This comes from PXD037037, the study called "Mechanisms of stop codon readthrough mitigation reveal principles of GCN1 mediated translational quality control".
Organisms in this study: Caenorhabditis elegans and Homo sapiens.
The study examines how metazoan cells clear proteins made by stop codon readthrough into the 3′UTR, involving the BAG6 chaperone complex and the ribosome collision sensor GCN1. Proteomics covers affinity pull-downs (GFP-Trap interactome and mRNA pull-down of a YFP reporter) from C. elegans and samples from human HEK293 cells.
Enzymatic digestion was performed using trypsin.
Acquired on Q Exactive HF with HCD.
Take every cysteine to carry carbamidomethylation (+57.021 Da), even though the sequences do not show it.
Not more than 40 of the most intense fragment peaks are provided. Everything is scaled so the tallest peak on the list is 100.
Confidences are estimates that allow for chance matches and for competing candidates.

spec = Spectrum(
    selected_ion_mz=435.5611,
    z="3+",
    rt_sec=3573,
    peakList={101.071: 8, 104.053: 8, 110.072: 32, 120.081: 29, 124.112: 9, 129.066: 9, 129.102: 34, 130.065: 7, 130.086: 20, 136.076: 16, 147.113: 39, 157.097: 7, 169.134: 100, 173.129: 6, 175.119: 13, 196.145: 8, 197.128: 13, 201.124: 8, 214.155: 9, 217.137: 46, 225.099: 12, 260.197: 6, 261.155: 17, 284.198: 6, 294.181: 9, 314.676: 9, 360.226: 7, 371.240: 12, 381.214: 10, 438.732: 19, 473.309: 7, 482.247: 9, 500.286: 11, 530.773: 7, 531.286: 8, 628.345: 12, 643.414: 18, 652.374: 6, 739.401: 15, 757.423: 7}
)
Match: LMPSHSATVSFK
Estimated confidence: firm
PTMs: none
Elemental formula: C58H93N15O17S
Precursor error: +1.5 ppm
Explained intensity: 45%
Backbone bonds with an ion: 8 of 11
Order taken from the database: L1-M2, A7-V9
Matched peaks: y1 = 147.113 | y2 = 294.181 | y3 = 381.214 | y6 = 652.374 | y7 = 739.401 | y8++ = 438.732 | y9++ = 482.247 | y10++ = 530.773 | y1-H2O = 129.102 | y1-NH3 = 130.086 | a2 = 217.137 | immonium M = 104.053 | immonium H = 110.072 | immonium F = 120.081